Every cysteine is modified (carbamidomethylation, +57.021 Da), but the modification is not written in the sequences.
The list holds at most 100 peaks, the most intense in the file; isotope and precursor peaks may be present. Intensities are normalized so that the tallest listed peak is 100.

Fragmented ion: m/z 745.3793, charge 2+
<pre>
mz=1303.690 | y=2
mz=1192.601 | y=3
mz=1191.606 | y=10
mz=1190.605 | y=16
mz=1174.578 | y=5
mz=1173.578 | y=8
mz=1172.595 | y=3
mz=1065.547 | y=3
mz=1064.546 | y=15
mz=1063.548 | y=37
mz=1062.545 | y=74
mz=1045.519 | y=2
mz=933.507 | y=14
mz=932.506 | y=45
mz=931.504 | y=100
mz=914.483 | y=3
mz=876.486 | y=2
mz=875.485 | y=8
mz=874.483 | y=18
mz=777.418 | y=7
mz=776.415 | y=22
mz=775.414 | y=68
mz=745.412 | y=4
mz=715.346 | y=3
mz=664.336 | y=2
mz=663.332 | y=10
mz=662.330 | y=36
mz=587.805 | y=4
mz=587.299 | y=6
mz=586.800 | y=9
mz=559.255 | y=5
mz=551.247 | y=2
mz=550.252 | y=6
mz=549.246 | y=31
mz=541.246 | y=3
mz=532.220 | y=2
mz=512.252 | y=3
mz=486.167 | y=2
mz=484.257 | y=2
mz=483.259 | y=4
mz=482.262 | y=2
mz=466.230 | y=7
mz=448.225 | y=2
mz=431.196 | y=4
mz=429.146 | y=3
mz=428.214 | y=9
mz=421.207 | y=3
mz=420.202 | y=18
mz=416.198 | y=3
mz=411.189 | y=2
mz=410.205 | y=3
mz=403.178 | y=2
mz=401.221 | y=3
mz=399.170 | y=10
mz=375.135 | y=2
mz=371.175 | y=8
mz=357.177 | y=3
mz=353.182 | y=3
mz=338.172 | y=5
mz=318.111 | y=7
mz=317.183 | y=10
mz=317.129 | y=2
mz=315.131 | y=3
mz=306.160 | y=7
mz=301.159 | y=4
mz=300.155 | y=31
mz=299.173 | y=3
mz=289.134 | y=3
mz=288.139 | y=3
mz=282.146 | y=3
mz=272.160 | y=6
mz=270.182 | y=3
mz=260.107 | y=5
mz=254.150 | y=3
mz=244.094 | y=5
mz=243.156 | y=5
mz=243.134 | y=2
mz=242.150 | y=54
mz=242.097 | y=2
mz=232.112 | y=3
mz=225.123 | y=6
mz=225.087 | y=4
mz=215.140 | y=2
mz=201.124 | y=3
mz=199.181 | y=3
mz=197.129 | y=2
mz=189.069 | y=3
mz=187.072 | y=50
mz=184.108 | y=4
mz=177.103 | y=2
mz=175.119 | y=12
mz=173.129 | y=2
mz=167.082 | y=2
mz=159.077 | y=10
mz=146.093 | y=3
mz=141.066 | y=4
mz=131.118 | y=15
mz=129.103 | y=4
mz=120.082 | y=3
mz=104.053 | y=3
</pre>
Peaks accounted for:
y8: 931.504
y9: 1062.545
y6: 775.414
internal LQ: 242.150
b2: 187.072
y8 iso1: 932.506
y9 iso1: 1063.548
y5: 662.330
b3: 300.155
y4: 549.246
y6 iso1: 776.415
y7: 874.483
y3: 420.202
y10: 1190.605
y9 iso2: 1064.546
y8 iso2: 933.507
y1: 175.119
a2: 159.077
y5 iso1: 663.332
y10 iso1: 1191.606
b4: 428.214
y10-H2O^2: 586.800
y10-NH3: 1173.578
y7 iso1: 875.485
y6 iso2: 777.418
y2: 306.160
y4 iso1: 550.252
internal EL-H2O: 225.123
a3: 272.160
y10-H2O^2 iso1: 587.299
internal QM: 260.107
b5: 559.255
internal LQ iso1: 243.156
internal EN: 244.094
y10-NH3 iso1: 1174.578
b3 iso1: 301.159
y10-H2O^2 iso2: 587.805
y8-NH3: 914.483
y10 iso2: 1192.601
b7: 715.346
M immonium: 104.053
internal MG: 189.069
y2-NH3: 289.134
internal MGVL: 401.221
internal IEN: 357.177
internal QM-CO: 232.112
y10-H2O: 1172.595
b3-H2O: 282.146
internal MGV: 288.139
internal GVL: 270.182
b4-H2O: 410.205
y3 iso1: 421.207
b5-H2O: 541.246
y9 iso3: 1065.547
internal QMGV: 416.198
internal ENM: 375.135
y11: 1303.690
internal QMG: 317.129
y3-NH3: 403.178
y5 iso2: 664.336
internal EL: 243.134
y9-NH3: 1045.519
y7 iso2: 876.486
b4-NH3: 411.189
internal EL-CO: 215.140
y4-NH3: 532.220
Shortlist:
#1 GELQMGVLIENMR (secure, 99%)
PTMs: none | Calculated monoisotopic mass: 1488.7429 Da | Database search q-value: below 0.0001 | Precursor neutral mass: 1488.744 Da | Residues whose order the peaks leave open: G1-E2

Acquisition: This sample is of Paracoccus denitrificans PD1222 origin. Sample details: strain: PD1222; material: cells; time: mid-exponential phase; extract: SDS lysate, tryptic peptides (SP3). For digestion, trypsin was used. Tandem mass spectra were obtained on Q Exactive.